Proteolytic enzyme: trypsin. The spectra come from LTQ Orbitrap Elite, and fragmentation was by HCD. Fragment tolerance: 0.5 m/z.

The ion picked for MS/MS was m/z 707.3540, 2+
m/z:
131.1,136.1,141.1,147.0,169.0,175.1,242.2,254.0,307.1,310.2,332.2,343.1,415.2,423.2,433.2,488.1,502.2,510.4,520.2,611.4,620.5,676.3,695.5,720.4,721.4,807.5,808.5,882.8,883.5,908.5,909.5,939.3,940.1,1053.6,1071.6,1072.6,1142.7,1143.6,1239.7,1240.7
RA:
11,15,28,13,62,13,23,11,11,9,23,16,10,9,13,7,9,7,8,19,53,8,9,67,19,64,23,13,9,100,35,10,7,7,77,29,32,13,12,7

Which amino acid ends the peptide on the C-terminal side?
It is arginine (R).

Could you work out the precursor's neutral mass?
In daltons, 1412.693, from (m/z − 1.00728) × 2.

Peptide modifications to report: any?
None.

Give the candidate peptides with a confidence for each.
SSPAYTSPLSFTR
Posterior probability: 99%
Next best: -

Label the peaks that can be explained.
[(423.2, "y3"), (510.4, "y4"), (720.4, "y6"), (807.5, "y7"), (908.5, "y8"), (1071.6, "y9"), (1142.7, "y10"), (1239.7, "y11"), (620.5, "y11++"), (343.1, "b4"), (1053.6, "y9-H2O"), (611.4, "y11-H2O++"), (254.0, "b3-H2O"), (488.1, "b5-H2O"), (676.3, "b7-H2O"), (147.0, "a2"), (175.1, "b2 or y1"), (136.1, "imm. Y"), (721.4, "y6 iso1"), (808.5, "y7 iso1"), (909.5, "y8 iso1"), (1072.6, "y9 iso1"), (1143.6, "y10 iso1"), (1240.7, "y11 iso1")]